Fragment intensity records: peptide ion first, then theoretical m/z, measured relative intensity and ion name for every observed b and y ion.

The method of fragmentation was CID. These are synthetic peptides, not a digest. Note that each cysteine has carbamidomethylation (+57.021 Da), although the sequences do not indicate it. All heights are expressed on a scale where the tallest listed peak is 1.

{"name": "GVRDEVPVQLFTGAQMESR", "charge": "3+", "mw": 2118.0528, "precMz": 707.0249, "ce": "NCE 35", "mz_array": [262.151,325.650,361.169,377.198,389.679,391.194,426.732,428.225,440.203,490.762,513.737,522.234,547.304,557.268,570.279,620.838,634.309,650.293,656.336,671.362,699.872,721.330,732.369,735.391,753.389,778.351,781.903,799.420,846.425,852.457,864.941,879.399,929.462,972.978,980.516,981.989,1026.467,1093.600,1139.551,1240.668,1267.610], "intensity_array": [0.12,0.08,0.03,0.06,0.02,0.10,0.04,0.01,0.04,0.21,0.07,0.22,0.50,0.04,0.09,0.53,0.08,0.23,0.23,1.00,0.05,0.17,0.05,0.20,0.04,0.52,0.02,0.27,0.02,0.11,0.16,0.37,0.47,0.07,0.10,0.06,0.18,0.07,0.05,0.02,0.03], "label": ["y2","y5++","y6++","b7++","y7++","y3","b8++","b4","y8++","b9++","y9++","y4","b10++","b5","y10++","b11++","y11++","y5","b6","b12++","b13++","y6","y13++","b14++","b7","y7","y14++","b15++","y15++","b8","b16++","y8","b17++","b18++","b9","y17++","y9","b10","y10","b11","y11"]}

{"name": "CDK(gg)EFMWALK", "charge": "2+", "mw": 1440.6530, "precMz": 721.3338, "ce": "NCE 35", "mz_array": [260.197,276.065,331.234,463.181,517.313,518.203,556.220,583.805,591.739,641.318,647.245,648.354,794.314,795.422,924.465,925.354,1111.434,1166.603,1182.471,1295.555], "intensity_array": [0.19,0.08,0.57,0.03,0.87,0.52,0.08,0.82,0.08,0.13,0.35,0.85,0.19,1.00,0.85,0.65,0.29,0.26,0.30,0.37], "label": ["y2","b2","y3","b6++","y4","b3","b7++","y8++","b8++","y9++","b4","y5","b5","y6","y7","b6","b7","y8","b8","b9"]}

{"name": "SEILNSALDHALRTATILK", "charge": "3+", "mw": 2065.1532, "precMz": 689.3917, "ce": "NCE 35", "mz_array": [217.082,260.197,330.166,373.281,443.250,458.303,474.329,493.821,540.770,545.366,557.293,562.351,576.288,619.864,632.830,644.325,646.413,676.406,710.881,711.925,715.362,755.441,761.405,796.923,802.515,812.462,828.446,847.447,869.005,903.989,915.599,925.547,943.473,960.531,990.068,1080.532,1123.695], "intensity_array": [0.07,0.01,0.10,0.05,0.04,0.03,0.02,0.02,0.03,0.03,0.03,0.12,0.23,0.08,0.10,0.11,0.04,0.27,0.02,0.21,0.03,0.32,0.04,0.05,0.04,1.00,0.04,0.11,0.87,0.07,0.02,0.51,0.02,0.10,0.02,0.01,0.03], "label": ["b2","y2","b3","y3","b4","y8++","y4","y9++","b10++","y5","b5","y10++","b11++","y11++","b12++","b6","y6","y12++","b13++","y13++","b7","y14++","b14++","b15++","y7","y15++","b8","b16++","y16++","b17++","y8","y17++","b9","b18++","y18++","b10","y10"]}

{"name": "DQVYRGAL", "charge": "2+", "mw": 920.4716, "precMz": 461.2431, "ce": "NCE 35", "mz_array": [132.102,203.139,208.634,244.093,260.160,339.700,343.161,360.177,395.696,403.730,416.262,506.225,579.325,662.326,678.393,719.347,790.384], "intensity_array": [0.02,0.02,0.05,0.76,0.04,0.02,0.33,0.02,0.22,0.04,0.11,0.03,0.88,0.08,1.00,0.02,0.19], "label": ["y1","y2","y4++","b2","y3","y6++","b3","b6++","b7++","y7++","y4","b4","y5","b5","y6","b6","b7"]}

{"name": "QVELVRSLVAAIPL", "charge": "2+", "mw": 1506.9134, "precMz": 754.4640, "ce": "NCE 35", "mz_array": [229.155,342.239,357.177,413.276,463.277,470.261,484.313,512.811,519.837,548.330,569.329,576.379,583.381,640.900,688.917,690.435,696.465,725.430,783.497,812.462,925.547,939.599,1024.615,1038.667,1095.652,1151.751,1166.689,1279.773,1280.794], "intensity_array": [0.32,0.15,0.01,0.05,0.04,0.02,0.05,0.03,0.03,0.13,0.06,0.05,0.55,1.00,0.38,0.03,0.02,0.06,0.01,0.02,0.07,0.02,0.12,0.02,0.06,0.02,0.33,0.96,0.86], "label": ["y2","y3","b3","y4","b8++","b4","y5","b9++","y10++","b10++","b5","y11++","y6","y12++","b13++","y13++","y7","b6","y8","b7","b8","y9","b9","y10","b10","y11","b11","b12","y12"]}

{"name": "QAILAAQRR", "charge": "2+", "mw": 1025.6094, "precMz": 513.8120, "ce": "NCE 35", "mz_array": [175.119,200.103,301.180,313.187,331.220,357.722,414.264,426.271,449.783,459.279,497.308], "intensity_array": [0.93,0.41,0.11,1.00,0.11,0.26,0.56,0.26,0.33,0.15,0.52], "label": ["y1","b2","y5++","b3","y2","y6++","y7++","b4","y8++","y3","b5"]}

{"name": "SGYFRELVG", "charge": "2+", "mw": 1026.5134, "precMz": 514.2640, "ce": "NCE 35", "mz_array": [175.108,308.124,417.234,427.214,442.237,455.193,476.748,573.336,611.294,720.404,740.336,853.420], "intensity_array": [0.05,0.03,0.02,0.18,0.09,0.02,1.00,0.03,0.05,0.08,0.02,0.29], "label": ["y2","b3","y4","b7++","y7++","b4","b8++","y5","b5","y6","b6","b7"]}

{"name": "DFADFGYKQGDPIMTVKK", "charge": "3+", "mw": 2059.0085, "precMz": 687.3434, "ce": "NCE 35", "mz_array": [263.103,334.140,374.276,408.754,449.167,466.268,472.711,475.324,494.778,536.740,558.808,565.251,596.235,606.364,622.765,653.257,671.291,704.387,719.448,727.833,732.898,793.353,806.432,816.501,843.877,863.945,893.411,899.464,931.528,944.415,957.459,972.998,988.550,1072.473,1116.608,1129.495,1244.703], "intensity_array": [0.14,0.06,0.01,0.45,0.09,0.02,0.01,0.04,0.03,0.02,0.06,0.03,0.08,0.15,0.10,0.03,0.05,0.06,0.04,0.02,0.39,0.03,0.51,0.37,0.02,0.55,0.03,1.00,0.04,0.02,0.02,0.01,0.05,0.02,0.02,0.03,0.22], "label": ["b2","b3","y3","y7++","b4","y8++","b8++","y4","y9++","b9++","y10++","b10++","b5","y5","b11++","b6","b12++","y12++","y6","b13++","y13++","b14++","y14++","y7","b15++","y15++","b16++","y16++","y8","b8","b17++","y17++","y9","b9","y10","b10","y11"]}

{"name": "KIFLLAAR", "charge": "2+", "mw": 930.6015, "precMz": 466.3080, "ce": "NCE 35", "mz_array": [175.119,242.186,246.156,317.193,389.255,430.277,502.339,543.361,615.423,686.460,690.430,757.497,803.514], "intensity_array": [0.02,0.07,0.02,0.10,0.03,0.17,0.04,0.17,0.05,0.02,1.00,0.02,0.58], "label": ["y1","b2","y2","y3","b3","y4","b4","y5","b5","b6","y6","b7","y7"]}

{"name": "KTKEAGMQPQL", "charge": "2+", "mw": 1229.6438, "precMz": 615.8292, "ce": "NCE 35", "mz_array": [230.150,260.160,357.213,358.245,485.272,486.253,487.287,550.282,551.782,558.325,673.334,744.371,746.387,873.413,874.445,971.498,1001.508,1102.556], "intensity_array": [0.02,0.05,0.71,0.12,0.08,0.06,0.04,0.53,0.04,0.10,0.03,0.05,0.26,0.05,1.00,0.05,0.05,0.11], "label": ["b2","y2","y3","b3","y4","b9++","b4","b10++","y10++","b5","y6","y7","b7","y8","b8","b9","y9","y10"]}

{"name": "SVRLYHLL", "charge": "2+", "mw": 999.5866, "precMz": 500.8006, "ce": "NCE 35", "mz_array": [245.186,343.209,378.711,382.245,407.750,435.253,456.293,619.356,658.392,756.415,869.499], "intensity_array": [0.08,0.02,0.79,0.05,0.04,1.00,0.02,0.09,0.01,0.38,0.02], "label": ["y2","b3","b6++","y3","y6++","b7++","b4","b5","y5","b6","b7"]}